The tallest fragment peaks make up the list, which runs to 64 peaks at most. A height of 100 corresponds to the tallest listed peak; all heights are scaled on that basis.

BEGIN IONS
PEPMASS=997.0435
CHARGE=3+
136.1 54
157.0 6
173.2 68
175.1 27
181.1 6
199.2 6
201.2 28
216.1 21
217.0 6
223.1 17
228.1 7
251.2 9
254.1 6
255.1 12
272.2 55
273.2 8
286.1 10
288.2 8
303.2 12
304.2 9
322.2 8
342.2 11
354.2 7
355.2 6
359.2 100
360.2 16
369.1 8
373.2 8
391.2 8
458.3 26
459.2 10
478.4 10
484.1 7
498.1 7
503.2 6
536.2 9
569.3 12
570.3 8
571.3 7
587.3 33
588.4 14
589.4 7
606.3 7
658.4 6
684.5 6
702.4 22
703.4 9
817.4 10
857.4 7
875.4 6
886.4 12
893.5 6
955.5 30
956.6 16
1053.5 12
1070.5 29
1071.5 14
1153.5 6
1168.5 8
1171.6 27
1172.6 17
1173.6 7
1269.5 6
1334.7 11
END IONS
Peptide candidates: no confident match

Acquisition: Origin (species): Mus musculus. Acquisition was done on Orbitrap Fusion Lumos. Fragments were measured at unit resolution, so match them within 0.5 m/z.